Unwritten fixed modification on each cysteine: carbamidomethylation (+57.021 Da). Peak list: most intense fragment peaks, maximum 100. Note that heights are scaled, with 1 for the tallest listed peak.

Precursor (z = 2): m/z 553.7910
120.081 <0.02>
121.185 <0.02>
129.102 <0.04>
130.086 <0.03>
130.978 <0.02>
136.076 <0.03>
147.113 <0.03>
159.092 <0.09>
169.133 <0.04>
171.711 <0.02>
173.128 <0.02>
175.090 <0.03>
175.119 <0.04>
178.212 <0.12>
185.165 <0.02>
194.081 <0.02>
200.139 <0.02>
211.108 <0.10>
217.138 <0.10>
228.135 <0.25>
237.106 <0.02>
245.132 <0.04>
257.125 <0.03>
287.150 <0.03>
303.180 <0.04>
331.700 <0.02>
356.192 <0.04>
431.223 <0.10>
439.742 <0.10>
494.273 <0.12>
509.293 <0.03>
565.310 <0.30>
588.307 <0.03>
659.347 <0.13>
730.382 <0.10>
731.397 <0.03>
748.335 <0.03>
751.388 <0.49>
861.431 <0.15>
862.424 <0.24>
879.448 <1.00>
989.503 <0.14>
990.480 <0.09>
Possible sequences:
#1 VQQWATFAR, probability 99%
Calculated mass: 1105.5669 Da; Precursor error: +0.5 ppm; Share of listed intensity explained: 74%; Backbone bonds with an ion: 6 of 8; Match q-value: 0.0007; Measured neutral mass: 1105.567 Da
Fragment annotation:
120.08	Imm-F
159.09	Imm-W
175.12	y1
200.14	a2
211.11	b2-NH3
228.14	b2
257.13	int QQ
356.19	b3
431.22	y7-H2O²⁺
494.27	y4
565.31	y5
751.39	y6
861.43	b7
862.42	y7-NH3
879.45	y7
989.50	y8-H2O
990.48	y8-NH3

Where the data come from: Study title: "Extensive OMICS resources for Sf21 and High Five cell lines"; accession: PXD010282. The study's record names Spodoptera frugiperda and Trichoplusia ni. Experimental condition: strain: High Five; material: cells; extract: tryptic peptides, high pH reversed-phase prefractionated; method: MaxQuant Andromeda peak list, HCD FTMS. Protease for the digest: trypsin. The software merged each recognised isotope cluster into one peak at charge 1.